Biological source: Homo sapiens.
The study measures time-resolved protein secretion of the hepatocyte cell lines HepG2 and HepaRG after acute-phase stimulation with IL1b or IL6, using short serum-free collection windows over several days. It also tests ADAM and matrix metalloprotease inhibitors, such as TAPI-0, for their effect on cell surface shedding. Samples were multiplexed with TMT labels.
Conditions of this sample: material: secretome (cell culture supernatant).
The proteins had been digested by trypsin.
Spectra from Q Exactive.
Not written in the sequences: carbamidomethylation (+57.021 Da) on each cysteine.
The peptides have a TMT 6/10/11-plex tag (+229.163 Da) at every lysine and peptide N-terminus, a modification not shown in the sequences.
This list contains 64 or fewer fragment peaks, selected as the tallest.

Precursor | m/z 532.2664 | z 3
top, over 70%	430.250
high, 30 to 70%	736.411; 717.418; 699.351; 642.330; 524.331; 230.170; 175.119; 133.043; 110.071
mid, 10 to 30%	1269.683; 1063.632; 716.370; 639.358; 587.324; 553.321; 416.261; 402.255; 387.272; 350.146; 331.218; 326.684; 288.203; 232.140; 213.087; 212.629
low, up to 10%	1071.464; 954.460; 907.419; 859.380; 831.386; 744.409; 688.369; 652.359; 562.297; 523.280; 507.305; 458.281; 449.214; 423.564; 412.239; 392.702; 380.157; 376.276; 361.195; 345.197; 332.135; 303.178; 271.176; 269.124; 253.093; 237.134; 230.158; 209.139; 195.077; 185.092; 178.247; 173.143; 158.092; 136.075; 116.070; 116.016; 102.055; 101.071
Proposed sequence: EAPDGCPDHVLR, secure, 99%
PTMs: only the fixed ones; Molecular formula: C64[13C]4H108N19[15N]O22S; Error: +0.1 ppm; Share of listed intensity explained: 68%; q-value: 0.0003; From protein: Neurochondrin (NCDN, Q9UBB6); Position in protein: 93-104; Species: Homo sapiens
Ion assignments:
  102.055 E immonium
  110.071 H immonium
  133.043 C(cam) immonium
  158.092 y1-NH3
  175.119 y1
  185.092 int PD-CO
  209.139 int HV-CO
  213.087 int PD
  230.170 whole tag
  237.134 int HV
  253.093 int DH
  271.176 y2-NH3
  288.203 y2
  331.218 a1
  350.146 int PDH
  387.272 y3
  402.255 a2
  412.239 b2-H2O
  430.250 b2
  449.214 int PDHV
  507.305 y4-NH3
  524.331 y4
  562.297 int PDHVL
  639.358 y5
  642.330 b4
  699.351 b5
  736.411 y6
  831.386 a6
  859.380 b6
  1071.464 b8